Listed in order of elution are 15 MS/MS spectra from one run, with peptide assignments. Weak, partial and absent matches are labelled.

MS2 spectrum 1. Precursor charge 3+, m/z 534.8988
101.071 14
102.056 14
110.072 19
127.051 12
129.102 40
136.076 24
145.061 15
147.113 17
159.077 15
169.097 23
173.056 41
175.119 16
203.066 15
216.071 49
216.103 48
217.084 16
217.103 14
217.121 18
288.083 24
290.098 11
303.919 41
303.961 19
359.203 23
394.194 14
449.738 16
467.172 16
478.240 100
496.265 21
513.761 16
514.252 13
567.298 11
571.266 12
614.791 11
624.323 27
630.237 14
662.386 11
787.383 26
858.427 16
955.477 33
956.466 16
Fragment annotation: 110.07: imm(H); 136.08: imm(Y); 145.06: a2; 169.10: internal AP; 173.06: b2; 175.12: y1; 203.07: internal DS; 288.08: b3; 290.10: internal DSS; 359.20: y3; 394.19: y7²⁺; 478.24: y9²⁺; 496.27: y4; 513.76: y10²⁺; 567.30: y5; 571.27: y11²⁺; 614.79: y12²⁺; 624.32: y6; 787.38: y7; 858.43: y8; 955.48: y9
ID: N[Deamidated]GDSSDAPAYGAHPSR
Posterior probability: 0.90
Theoretical neutral mass: 1601.6706 Da
Error: +2.5 ppm
Intensity explained: 55%
Cleavages seen: 13 of 15

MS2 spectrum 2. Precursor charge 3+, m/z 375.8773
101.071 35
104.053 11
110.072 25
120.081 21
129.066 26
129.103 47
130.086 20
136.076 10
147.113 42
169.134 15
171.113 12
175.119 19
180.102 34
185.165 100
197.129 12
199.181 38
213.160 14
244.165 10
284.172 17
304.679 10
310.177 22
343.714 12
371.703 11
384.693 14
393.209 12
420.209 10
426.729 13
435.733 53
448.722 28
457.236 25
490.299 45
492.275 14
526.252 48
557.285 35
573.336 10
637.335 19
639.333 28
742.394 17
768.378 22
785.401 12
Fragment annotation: 110.07: imm(H); 129.10: y1-H2O; 130.09: y1-NH3; 147.11: y1; 284.17: y2; 371.70: y6²⁺; 426.73: y8-H2O²⁺; 435.73: y8²⁺; 492.28: y9²⁺; 557.29: y4; 742.39: y6
ID: [Carbamyl]-VIGAGKSWHK
Posterior probability: 0.80
Runners-up: VIGAGK[Carbamyl]SWHK - 0.10
Localization is not certain.

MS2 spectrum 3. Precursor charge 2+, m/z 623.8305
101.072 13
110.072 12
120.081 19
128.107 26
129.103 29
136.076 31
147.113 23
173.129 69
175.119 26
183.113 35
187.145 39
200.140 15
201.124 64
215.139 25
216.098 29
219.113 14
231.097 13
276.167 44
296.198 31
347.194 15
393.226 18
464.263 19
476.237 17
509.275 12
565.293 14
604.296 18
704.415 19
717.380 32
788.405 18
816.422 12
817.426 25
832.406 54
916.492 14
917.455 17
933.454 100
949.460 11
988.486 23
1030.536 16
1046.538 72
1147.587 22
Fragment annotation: 101.07: imm(Q); 129.10: y1-H2O; 147.11: y1; 173.13: a2; 183.11: b2-H2O; 187.15: internal TL-CO; 201.12: b2; 215.14: internal TL; 296.20: b3-H2O; 347.19: y3; 476.24: y4; 565.29: y10-H2O²⁺; 604.30: y5; 717.38: y6; 832.41: y7; 933.45: y8; 1046.54: y9; 1147.59: y10
ID: VTLTDLQEAEK
Posterior probability: 0.99
Theoretical neutral mass: 1245.6452 Da
Error: +1.0 ppm
Intensity explained: 61%
Cleavages seen: 9 of 10

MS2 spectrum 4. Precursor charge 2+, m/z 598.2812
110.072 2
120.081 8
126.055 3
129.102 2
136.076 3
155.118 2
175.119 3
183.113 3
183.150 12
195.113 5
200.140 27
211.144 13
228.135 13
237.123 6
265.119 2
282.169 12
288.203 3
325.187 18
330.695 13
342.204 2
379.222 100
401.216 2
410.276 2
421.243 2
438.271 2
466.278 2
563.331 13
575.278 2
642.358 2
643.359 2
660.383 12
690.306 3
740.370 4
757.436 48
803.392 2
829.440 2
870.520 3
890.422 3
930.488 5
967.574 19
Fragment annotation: 120.08: imm(F); 175.12: y1; 288.20: y2; 575.28: y5; 690.31: y6; 803.39: y7; 890.42: y8
ID: TGFSLDN[Deamidated]GDLR
Posterior probability: 0.80

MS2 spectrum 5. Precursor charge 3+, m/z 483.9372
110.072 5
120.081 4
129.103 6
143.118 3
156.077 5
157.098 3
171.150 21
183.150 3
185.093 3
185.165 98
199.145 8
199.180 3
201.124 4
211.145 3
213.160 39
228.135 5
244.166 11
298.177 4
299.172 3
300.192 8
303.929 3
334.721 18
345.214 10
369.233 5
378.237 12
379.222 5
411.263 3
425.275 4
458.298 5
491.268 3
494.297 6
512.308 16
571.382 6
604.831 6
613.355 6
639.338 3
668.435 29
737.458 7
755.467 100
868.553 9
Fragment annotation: no ion series assigned
ID: no confident match

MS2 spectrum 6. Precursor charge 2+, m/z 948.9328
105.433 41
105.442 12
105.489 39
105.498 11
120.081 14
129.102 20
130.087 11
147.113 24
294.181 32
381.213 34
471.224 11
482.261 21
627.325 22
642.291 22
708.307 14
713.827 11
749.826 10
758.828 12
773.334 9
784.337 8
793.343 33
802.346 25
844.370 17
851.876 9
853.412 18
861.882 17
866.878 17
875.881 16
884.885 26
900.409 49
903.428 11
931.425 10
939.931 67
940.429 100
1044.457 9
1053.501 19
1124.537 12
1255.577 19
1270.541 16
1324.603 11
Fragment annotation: 120.08: imm(F); 129.10: y1-H2O; 130.09: y1-NH3; 147.11: y1; 294.18: y2; 381.21: y3; 471.22: b4; 482.26: y4; 627.33: b5; 642.29: y5; 708.31: b12²⁺; 713.83: y12²⁺; 749.83: b13-H2O²⁺; 758.83: b13²⁺; 773.33: y6; 793.34: b14-H2O²⁺; 802.35: b14²⁺; 844.37: y7; 851.88: y14²⁺; 853.41: b7; 866.88: b15-H2O²⁺; 875.88: b15²⁺; 900.41: y15²⁺; 939.93: precursor-H2O²⁺; 940.43: precursor-NH3²⁺; 1044.46: y9; 1053.50: b9; 1124.54: b10; 1255.58: b11; 1270.54: y11
ID: PPFERPEAEAMC[Carbamidomethyl]TSFK
Posterior probability: 0.99
Theoretical neutral mass: 1895.8546 Da
Error: -1.9 ppm
Intensity explained: 79%
Cleavages seen: 12 of 15

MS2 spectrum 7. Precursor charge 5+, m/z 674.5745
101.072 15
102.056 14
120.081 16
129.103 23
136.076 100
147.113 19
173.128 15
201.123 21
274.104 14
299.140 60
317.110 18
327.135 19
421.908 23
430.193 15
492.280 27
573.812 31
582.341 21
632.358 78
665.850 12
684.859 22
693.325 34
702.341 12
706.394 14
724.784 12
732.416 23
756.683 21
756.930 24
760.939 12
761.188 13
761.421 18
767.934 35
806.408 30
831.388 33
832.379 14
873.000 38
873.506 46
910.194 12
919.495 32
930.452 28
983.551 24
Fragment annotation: 101.07: imm(Q); 102.06: imm(E); 120.08: imm(F); 136.08: imm(Y); 173.13: internal IS-CO; 201.12: internal IS; 299.14: a2; 327.14: b2; 421.91: y11³⁺; 582.34: y16³⁺; 632.36: y11²⁺; 732.42: y13²⁺; 767.93: y14²⁺; 873.00: y16²⁺; 873.51: y16²⁺ M+1
ID: YYQAILEENKEKLPLAISPVARPQGHVFR with an M+2 precursor
Posterior probability: 0.55

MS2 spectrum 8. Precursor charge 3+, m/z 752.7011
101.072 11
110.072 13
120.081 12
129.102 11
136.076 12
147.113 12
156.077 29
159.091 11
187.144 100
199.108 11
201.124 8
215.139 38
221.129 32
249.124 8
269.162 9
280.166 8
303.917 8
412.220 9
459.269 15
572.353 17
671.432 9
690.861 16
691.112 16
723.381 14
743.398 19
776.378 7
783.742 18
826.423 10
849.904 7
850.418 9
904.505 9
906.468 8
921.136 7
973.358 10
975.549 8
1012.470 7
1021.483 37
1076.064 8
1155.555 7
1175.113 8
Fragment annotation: 110.07: imm(H); 156.08: y1; 187.14: a2; 215.14: b2; 269.16: y2; 1021.48: y18²⁺
ID: TIDDLEETLASAKEENVEIH
Posterior probability: 0.90
Theoretical neutral mass: 2255.0805 Da
Error: +0.4 ppm
Intensity explained: 37%
Cleavages seen: 3 of 19

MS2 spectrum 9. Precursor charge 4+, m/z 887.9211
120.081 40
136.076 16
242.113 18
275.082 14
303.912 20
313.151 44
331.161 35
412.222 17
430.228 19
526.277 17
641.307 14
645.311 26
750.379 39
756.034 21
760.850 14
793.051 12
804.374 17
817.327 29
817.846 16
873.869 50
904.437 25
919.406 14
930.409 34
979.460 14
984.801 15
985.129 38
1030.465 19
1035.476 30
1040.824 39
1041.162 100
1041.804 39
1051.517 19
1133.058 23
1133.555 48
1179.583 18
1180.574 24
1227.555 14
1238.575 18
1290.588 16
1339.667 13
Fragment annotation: 120.08: imm(F); 242.11: b3-H2O; 313.15: b4-H2O; 331.16: b4; 412.22: b5-H2O; 430.23: b5; 1227.56: y10
ID: ATSAVPAPNHQPEVFC[Carbamidomethyl]NQIFINNEWHDAVSR
Posterior probability: 0.60

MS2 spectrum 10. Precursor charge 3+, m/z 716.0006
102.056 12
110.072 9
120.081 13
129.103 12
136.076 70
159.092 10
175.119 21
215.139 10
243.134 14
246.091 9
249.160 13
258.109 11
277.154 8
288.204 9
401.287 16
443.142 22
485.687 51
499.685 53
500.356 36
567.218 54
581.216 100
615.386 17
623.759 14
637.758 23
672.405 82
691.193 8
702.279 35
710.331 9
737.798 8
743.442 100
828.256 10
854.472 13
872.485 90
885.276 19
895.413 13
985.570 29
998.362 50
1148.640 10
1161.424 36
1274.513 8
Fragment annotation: 102.06: imm(E); 110.07: imm(H); 136.08: imm(Y); 175.12: y1; 215.14: internal LE-CO; 243.13: internal LE; 249.16: internal LY-CO; 258.11: internal EAG; 277.15: internal LY; 288.20: y2; 401.29: y3; 443.14: b7²⁺; 499.69: b8²⁺; 500.36: y4; 581.22: b9²⁺; 615.39: y5; 637.76: b10²⁺; 672.41: y6; 691.19: b5; 702.28: b11²⁺; 710.33: precursor-NH3³⁺; 737.80: b12²⁺; 743.44: y7; 828.26: b6; 854.47: y8-H2O; 872.49: y8; 885.28: b7; 985.57: y9; 998.36: b8; 1148.64: y10; 1161.42: b9; 1274.51: b10
ID: C[Pyro-carbamidomethyl]SC[Carbamidomethyl]YHHGLYLEAGDVILR
Posterior probability: 0.70

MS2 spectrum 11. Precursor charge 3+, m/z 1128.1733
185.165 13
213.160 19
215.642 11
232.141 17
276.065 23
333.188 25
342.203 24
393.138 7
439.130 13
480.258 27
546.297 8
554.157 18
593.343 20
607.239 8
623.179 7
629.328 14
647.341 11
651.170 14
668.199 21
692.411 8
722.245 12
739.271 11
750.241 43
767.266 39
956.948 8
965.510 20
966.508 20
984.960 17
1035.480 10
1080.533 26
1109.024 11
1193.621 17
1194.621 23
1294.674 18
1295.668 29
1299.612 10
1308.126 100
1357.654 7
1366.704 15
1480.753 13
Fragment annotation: 276.07: b2; 439.13: b3; 546.30: internal PTTVF; 554.16: b4; 647.34: internal PTTVFT; 651.17: b5-NH3; 668.20: b5; 739.27: a6; 750.24: b6-NH3; 767.27: b6; 984.96: y17²⁺; 1035.48: y18²⁺; 1109.02: y19²⁺; 1299.61: y23-NH3²⁺; 1308.13: y23²⁺; 1357.65: y24²⁺
ID: C[Carbamidomethyl]DYDNVPTTVFTPLEYGC[Carbamidomethyl]C[Carbamidomethyl]GLSEEKAVEK with an M+1 precursor
Posterior probability: 0.90
Theoretical neutral mass: 3380.4887 Da
Intensity explained: 47%
Cleavages seen: 8 of 28

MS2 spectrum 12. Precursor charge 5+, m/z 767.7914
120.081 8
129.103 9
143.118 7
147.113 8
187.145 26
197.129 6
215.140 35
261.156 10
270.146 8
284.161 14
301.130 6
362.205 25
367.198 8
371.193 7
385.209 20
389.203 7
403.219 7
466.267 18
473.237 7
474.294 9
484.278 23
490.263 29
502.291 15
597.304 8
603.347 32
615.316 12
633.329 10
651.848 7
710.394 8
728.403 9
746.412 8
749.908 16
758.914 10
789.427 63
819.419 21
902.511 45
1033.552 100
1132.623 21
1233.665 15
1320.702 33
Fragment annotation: 120.08: imm(F); 129.10: y1-H2O; 143.12: a2; 147.11: y1; 367.20: y3; 819.42: y14²⁺
ID: GIVGHVAAFGEPLNIKDAYEDPRFNAEVDQITGYK with an M+1 precursor
Posterior probability: 0.55

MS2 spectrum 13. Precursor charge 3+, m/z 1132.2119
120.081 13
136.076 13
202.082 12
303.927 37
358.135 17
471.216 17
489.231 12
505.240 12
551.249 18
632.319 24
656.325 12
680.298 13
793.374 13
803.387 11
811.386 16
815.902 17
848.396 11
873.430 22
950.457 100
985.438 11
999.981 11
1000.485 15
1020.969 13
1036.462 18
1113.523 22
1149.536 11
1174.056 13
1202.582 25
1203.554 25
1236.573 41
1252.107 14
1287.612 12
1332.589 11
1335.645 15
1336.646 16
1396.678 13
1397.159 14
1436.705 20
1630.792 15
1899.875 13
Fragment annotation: 120.08: imm(F); 136.08: imm(Y); 551.25: y5; 680.30: y6; 793.37: y7; 1036.46: y9; 1113.52: b20-NH3²⁺; 1149.54: y10; 1236.57: y11; 1335.65: y12; 1336.65: y12 M+1; 1436.71: y13
ID: INSRPPNSAQMYNFTSFTVSLNELESGMEK with an M+3 precursor
Posterior probability: 0.70
Runners-up: IN[Deamidated]SRPPNSAQMYNFTSFTVSLNELESGMEK with an M+2 precursor - 0.05; INSRPPN[Deamidated]SAQMYNFTSFTVSLNELESGMEK with an M+2 precursor - 0.05
The 1 Da shift has two readings: isotope or deamidation.

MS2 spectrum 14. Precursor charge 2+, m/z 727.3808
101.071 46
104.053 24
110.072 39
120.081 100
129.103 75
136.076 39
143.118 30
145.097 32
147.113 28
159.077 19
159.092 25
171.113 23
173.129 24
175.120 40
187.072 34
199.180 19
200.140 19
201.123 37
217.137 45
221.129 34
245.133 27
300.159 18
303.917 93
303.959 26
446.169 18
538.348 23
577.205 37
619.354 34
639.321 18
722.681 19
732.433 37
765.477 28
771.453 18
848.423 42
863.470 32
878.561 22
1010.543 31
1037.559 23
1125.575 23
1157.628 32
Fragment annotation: 101.07: imm(Q); 104.05: imm(M); 120.08: imm(F); 159.09: imm(W); 173.13: a2; 175.12: y1; 201.12: b2; 619.35: y4; 732.43: y5; 863.47: y6; 1010.54: y7; 1125.58: y8
ID: LSQDFMILW[Dioxidation]LR
Posterior probability: 0.85
Theoretical neutral mass: 1452.7435 Da
Error: +2.4 ppm
Intensity explained: 34%
Cleavages seen: 7 of 10

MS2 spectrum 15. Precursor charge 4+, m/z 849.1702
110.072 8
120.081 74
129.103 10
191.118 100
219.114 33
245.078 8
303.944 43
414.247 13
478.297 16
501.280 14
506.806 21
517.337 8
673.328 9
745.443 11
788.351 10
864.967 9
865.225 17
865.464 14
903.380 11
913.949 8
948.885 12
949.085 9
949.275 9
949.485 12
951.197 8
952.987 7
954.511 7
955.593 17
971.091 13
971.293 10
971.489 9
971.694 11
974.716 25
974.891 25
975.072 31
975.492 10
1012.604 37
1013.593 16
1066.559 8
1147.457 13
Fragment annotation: 414.25: y4; 501.28: y5; 673.33: y7; 788.35: y8; 903.38: y9; 952.99: b17²⁺; 1066.56: b20²⁺; 1147.46: y11
ID: KASQYLSESIAEEIKNLVGALDEDDGDSPAAR with an M+2 precursor
Posterior probability: 0.90
Theoretical neutral mass: 3390.6427 Da
Intensity explained: 12%
Cleavages seen: 8 of 31

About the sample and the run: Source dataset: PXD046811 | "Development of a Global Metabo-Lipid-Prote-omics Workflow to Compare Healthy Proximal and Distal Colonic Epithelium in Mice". Species of origin: Mus musculus. Sample details: genotype: wild type; health: healthy. Proteolytic enzyme: trypsin. The instrument was Q Exactive HF-X, and the fragmentation method was HCD.